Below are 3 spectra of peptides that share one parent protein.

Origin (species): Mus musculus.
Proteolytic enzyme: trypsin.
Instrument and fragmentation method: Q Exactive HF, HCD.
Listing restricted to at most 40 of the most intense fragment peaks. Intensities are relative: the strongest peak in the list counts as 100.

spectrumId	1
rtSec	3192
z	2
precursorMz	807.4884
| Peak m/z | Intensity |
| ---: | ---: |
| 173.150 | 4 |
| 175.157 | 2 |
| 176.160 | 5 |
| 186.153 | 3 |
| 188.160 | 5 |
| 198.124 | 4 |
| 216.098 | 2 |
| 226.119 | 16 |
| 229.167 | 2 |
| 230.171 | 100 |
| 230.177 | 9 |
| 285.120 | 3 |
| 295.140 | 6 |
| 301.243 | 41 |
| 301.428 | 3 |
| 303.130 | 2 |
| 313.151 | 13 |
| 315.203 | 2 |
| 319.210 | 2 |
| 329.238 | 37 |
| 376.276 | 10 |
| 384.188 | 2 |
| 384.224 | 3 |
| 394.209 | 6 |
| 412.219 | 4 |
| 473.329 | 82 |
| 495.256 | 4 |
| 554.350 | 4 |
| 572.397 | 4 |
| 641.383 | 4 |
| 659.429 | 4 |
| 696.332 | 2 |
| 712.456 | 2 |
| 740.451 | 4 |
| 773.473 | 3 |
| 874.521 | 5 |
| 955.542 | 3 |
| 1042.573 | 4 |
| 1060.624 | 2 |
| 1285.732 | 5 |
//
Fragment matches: 376.276 -> y1, 473.329 -> y2, 572.397 -> y3, 659.429 -> y4, 773.473 -> y5, 874.521 -> y6, 1060.624 -> y8, 1285.732 -> y10, 329.238 -> b1, 554.350 -> b3, 641.383 -> b4, 740.451 -> b5, 955.542 -> b7, 1042.573 -> b8, 301.243 -> a1, 712.456 -> a5, 198.124 -> PQ-CO internal, 216.098 -> QS internal, 226.119 -> PQ internal, 285.120 -> TNS-H2O internal, 295.140 -> PQS-H2O internal, 303.130 -> TNS internal, 313.151 -> PQS internal, 412.219 -> PQSV internal, 230.171 -> whole tag
Interpretation: (tmt)-VPQSVTNSVPK(tmt)
P(correct): 99%

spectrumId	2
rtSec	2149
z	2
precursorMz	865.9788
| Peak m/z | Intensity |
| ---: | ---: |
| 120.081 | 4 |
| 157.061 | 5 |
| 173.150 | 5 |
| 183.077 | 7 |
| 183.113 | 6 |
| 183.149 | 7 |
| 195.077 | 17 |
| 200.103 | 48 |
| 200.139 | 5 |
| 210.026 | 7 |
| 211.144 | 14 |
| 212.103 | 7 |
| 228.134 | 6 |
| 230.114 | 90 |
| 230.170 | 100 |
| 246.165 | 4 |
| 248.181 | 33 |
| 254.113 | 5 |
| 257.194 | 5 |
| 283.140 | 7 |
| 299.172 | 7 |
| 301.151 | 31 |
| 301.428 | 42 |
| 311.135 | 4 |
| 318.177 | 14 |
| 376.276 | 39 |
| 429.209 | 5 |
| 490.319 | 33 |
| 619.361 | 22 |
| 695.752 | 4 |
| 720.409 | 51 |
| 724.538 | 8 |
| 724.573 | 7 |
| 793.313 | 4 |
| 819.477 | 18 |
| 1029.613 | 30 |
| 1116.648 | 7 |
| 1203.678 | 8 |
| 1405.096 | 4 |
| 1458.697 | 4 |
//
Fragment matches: 376.276 -> y1, 490.319 -> y2, 619.361 -> y3, 720.409 -> y4, 819.477 -> y5, 1029.613 -> y7, 1116.648 -> y8, 1203.678 -> y9, 230.114 -> b2, 301.151 -> b3, 429.209 -> b4, 212.103 -> b2-H2O, 283.140 -> b3-H2O, 183.149 -> PI-CO internal, 200.103 -> QA internal, 200.139 -> QV-CO internal, 211.144 -> PI internal, 228.134 -> QV internal, 299.172 -> AQV internal, 230.170 -> whole tag
Interpretation: TQAQVSSPIVTENK(tmt)
P(correct): 99%

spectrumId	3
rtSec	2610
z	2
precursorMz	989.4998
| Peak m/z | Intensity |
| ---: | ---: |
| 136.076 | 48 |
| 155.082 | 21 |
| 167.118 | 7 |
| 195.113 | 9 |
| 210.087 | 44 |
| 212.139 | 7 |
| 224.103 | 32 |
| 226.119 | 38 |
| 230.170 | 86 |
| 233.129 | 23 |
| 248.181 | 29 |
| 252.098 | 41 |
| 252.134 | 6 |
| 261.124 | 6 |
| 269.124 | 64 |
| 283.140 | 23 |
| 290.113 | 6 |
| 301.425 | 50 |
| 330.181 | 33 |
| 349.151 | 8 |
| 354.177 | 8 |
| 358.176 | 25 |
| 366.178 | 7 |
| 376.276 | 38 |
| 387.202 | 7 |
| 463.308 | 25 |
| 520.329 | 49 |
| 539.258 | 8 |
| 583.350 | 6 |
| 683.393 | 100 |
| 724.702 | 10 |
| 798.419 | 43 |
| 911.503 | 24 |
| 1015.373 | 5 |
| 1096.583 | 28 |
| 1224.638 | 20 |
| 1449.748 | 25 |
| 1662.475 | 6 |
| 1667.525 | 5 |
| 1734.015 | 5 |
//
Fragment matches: 376.276 -> y1, 463.308 -> y2, 520.329 -> y3, 683.393 -> y4, 798.419 -> y5, 911.503 -> y6, 1096.583 -> y8, 1224.638 -> y10, 1449.748 -> y12, 269.124 -> b3, 366.178 -> b4, 252.098 -> b3-NH3, 349.151 -> b4-NH3, 155.082 -> GP internal, 167.118 -> PP-CO internal, 195.113 -> PP internal, 226.119 -> PQ internal, 233.129 -> PY-CO internal, 252.134 -> GPP internal, 261.124 -> PY internal, 283.140 -> PQG internal, 354.177 -> PQGA internal, 358.176 -> PPY internal, 539.258 -> PQGAGQ internal, 136.076 -> imm Y, 230.170 -> whole tag
Interpretation: NGPPYPQGAGQLDYGSK(tmt)
P(correct): 99%

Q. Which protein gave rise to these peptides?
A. Rho GTPase-activating protein 32 (Arhgap32, Q811P8).